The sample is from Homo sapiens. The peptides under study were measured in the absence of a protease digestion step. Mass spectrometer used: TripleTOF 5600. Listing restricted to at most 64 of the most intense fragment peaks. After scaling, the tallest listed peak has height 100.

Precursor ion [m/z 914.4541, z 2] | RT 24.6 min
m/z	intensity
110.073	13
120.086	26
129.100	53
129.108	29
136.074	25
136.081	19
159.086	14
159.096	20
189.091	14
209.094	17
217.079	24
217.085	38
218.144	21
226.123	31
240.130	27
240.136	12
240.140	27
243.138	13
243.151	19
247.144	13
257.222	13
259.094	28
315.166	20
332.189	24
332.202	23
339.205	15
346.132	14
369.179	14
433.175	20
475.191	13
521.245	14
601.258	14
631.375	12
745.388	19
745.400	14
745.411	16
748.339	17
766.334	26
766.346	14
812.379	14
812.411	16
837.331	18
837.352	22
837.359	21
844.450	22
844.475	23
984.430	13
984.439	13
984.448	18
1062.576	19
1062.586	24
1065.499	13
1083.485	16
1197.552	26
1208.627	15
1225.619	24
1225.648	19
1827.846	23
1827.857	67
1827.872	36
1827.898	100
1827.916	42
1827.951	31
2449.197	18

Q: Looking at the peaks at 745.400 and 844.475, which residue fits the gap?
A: Delta = 99.075; match: valine (V) (residue mass 99.068).

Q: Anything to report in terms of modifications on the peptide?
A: The answer is no.

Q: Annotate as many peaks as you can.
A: y3 (332.189), y6 (745.400), y7 (844.475), y9 (1062.576), y10 (1225.648), b2 (217.079), b6 (766.334), b7 (837.359), b8 (984.430), b9 (1083.485), b10 (1197.552), y3-NH3 (315.166), y10-NH3 (1208.627), b9-H2O (1065.499), precursor (1827.898), imm(Y) (136.074)

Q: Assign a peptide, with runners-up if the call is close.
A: SEEEKYAFVNWINKA
Match confidence: almost certain

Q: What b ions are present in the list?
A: b2, b6, b7, b8, b9 and b10.

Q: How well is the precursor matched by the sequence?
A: The computed m/z is 914.4492; the error is therefore +5.3 ppm.